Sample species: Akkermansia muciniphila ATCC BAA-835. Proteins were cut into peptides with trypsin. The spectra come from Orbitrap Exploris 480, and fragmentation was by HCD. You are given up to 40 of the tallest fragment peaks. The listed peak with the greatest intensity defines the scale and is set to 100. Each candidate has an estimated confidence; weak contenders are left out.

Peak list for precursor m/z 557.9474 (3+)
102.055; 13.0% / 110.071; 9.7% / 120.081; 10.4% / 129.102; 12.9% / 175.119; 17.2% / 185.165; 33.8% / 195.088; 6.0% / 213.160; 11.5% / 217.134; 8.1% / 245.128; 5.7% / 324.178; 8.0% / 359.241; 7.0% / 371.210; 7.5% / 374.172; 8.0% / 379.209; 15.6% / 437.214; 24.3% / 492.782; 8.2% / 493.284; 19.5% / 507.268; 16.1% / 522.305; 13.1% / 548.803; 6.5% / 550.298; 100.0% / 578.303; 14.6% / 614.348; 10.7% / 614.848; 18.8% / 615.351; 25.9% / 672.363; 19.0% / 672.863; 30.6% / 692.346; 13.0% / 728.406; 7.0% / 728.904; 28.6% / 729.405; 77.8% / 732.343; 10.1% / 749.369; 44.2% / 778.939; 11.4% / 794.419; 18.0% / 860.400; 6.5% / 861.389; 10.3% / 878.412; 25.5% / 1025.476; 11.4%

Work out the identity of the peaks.
550.298 is b5 | 749.369 is y7 | 878.412 is y8 | 437.214 is b4 | 794.419 is b7 | 175.119 is y1 | 507.268 is y4 | 379.209 is y3 | 578.303 is y5 | 522.305 is a5 | 102.055 is imm. E | 692.346 is y6 | 1025.476 is y9 | 120.081 is imm. F | 861.389 is y8-NH3 | 732.343 is y7-NH3 | 110.071 is imm. H | 217.134 is int PF-CO | 374.172 is int PFE | 324.178 is b6(2+) | 860.400 is y8-H2O | 195.088 is b2 | 245.128 is int PF

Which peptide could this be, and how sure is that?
{"HGLELPFEGNAQGFR": "99%"}

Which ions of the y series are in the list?
y1, y3, y4, y5, y6, y7, y8 and y9.

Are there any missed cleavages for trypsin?
Count: 0.